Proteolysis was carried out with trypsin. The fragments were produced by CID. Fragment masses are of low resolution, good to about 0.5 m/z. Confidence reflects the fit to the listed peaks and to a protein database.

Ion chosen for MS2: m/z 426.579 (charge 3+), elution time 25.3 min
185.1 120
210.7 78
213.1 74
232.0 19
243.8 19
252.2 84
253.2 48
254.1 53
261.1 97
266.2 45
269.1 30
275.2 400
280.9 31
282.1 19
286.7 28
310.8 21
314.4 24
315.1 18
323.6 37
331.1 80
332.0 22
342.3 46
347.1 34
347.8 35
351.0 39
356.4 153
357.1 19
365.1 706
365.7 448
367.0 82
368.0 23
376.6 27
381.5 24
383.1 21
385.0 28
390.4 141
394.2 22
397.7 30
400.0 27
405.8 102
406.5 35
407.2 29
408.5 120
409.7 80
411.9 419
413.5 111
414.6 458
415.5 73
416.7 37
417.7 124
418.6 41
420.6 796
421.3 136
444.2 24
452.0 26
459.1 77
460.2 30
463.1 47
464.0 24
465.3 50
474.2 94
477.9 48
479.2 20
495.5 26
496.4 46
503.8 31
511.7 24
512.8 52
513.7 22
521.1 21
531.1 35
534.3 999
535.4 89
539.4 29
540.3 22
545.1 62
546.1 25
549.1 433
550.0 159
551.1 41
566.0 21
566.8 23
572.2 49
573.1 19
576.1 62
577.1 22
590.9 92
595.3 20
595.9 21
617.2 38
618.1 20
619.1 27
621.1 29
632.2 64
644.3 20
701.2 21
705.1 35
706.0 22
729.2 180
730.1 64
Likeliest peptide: PRPPTPSTIPSK, probability 0.99
Modified residues: none
Formula: C57H96N16O17
Theoretical neutral mass: 1276.7139 Da
Share of listed intensity explained: 38%
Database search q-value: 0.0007
Observed mass: 1276.715 Da
Peak assignments: y3 at 331.1; y4 at 444.2; y6 at 632.2; y7 at 729.2; y7(2+) at 365.1; y11(2+) at 590.9; b3 at 351.0; b5 at 549.1; b5(2+) at 275.2; b7(2+) at 367.0; b8(2+) at 417.7; b9(2+) at 474.2; b8-H2O(2+) at 408.5; prec-H2O(3+) at 420.6; b5 13C at 550.0; y7 13C at 730.1